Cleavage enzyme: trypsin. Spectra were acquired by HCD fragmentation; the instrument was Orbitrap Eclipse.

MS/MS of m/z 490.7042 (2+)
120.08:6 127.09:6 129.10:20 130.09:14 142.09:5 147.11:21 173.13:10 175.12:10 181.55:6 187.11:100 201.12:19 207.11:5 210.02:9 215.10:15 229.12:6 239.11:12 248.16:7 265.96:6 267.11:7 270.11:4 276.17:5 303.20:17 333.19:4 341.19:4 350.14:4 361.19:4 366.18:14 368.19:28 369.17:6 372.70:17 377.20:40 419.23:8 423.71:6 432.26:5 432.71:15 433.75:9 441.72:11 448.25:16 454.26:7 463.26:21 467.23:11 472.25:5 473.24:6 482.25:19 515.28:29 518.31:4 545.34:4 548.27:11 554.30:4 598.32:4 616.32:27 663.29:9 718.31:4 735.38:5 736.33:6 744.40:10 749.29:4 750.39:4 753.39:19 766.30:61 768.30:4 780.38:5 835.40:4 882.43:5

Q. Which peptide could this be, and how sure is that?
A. DVCDEGNTK 99%

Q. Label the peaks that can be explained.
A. 129.10 is y1-H2O, 130.09 is y1-NH3, 147.11 is y1, 187.11 is a2, 215.10 is b2, 248.16 is y2, 419.23 is y4, 548.27 is y5, 663.29 is y6, 766.30 is y7

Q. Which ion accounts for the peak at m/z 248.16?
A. The m/z 248.16 peak is y2, meaning the last 2 residues (TK), charge 1+.

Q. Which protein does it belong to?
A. Vitamin D-binding protein (GC, Q3MHN5, Bos taurus), residues 332 to 340.